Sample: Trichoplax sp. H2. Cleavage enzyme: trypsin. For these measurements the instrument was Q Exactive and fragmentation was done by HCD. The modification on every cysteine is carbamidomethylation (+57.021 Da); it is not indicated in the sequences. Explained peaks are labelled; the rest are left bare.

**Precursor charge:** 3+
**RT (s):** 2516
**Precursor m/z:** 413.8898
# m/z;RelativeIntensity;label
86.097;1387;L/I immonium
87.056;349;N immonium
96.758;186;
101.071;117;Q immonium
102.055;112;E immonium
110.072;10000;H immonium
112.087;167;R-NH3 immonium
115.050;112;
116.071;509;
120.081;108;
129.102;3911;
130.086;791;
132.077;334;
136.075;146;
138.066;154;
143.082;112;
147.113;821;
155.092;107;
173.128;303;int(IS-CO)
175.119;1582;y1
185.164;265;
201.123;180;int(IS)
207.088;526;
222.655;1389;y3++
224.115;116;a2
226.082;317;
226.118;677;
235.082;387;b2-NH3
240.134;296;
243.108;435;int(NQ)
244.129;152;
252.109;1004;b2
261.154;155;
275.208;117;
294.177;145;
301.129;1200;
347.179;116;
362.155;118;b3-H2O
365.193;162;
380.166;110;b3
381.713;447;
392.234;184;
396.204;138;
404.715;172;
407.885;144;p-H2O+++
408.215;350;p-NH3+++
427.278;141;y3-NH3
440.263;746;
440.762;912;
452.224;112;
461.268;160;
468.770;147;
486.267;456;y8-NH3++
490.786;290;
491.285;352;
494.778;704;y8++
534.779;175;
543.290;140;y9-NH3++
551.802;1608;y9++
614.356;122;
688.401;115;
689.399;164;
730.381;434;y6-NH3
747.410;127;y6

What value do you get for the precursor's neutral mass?
1238.648 Da. Working: subtract the proton mass 1.00728 from the m/z, then multiply by 3.

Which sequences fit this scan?
HNQISSEIRR (very high)

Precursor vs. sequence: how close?
Calculated m/z 413.8899 implies an error of -0.3 ppm.

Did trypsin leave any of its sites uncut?
Count: 1. Location: after R9.